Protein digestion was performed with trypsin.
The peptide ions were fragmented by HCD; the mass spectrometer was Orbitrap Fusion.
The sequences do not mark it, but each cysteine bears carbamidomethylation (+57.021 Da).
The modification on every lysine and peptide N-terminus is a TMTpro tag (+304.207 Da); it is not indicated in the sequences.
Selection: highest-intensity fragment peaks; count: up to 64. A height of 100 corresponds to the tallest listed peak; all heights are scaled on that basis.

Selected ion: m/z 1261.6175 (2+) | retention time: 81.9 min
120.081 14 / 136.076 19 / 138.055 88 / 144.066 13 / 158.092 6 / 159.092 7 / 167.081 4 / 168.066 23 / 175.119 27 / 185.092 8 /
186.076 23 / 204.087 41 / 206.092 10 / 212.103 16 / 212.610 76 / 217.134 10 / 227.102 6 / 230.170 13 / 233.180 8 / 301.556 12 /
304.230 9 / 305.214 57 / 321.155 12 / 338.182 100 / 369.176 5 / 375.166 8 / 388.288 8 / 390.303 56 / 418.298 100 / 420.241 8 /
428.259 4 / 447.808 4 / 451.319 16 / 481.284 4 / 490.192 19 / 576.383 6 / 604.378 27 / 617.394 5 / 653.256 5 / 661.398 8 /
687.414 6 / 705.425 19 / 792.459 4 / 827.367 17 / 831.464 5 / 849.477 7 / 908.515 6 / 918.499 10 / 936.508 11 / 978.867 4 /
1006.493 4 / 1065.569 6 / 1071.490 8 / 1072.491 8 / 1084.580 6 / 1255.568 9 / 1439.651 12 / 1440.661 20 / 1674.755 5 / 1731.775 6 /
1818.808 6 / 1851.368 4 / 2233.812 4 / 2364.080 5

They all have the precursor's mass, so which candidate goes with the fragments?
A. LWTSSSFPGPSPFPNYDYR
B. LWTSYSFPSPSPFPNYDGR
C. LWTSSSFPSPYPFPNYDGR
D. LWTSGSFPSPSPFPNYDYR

Result: D, LWTSGSFPSPSPFPNYDYR.

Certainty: firm
Fragment ions: 120.081 immonium F, 136.076 immonium Y, 158.092 y1-NH3, 159.092 immonium W, 167.081 PS-H2O internal, 175.119 y1, 185.092 PS internal, 212.103 PN internal, 305.214 cleaved tag, 321.155 y2-NH3, 338.182 y2, 369.176 PSPS internal, 375.166 WTS internal, 390.303 a1, 418.298 b1, 490.192 PNYD internal, 576.383 a2, 604.378 b2, 653.256 PNYDY internal, 687.414 b3-H2O, 705.425 b3, 792.459 b4, 827.367 y6, 831.464 b5-H2O, 849.477 b5, 908.515 a6, 918.499 b6-H2O, 936.508 b6, 1065.569 b7-H2O, 1071.490 y8, 1072.491 y8 M+1, 1255.568 y10, 1439.651 y12, 1440.661 y12 M+1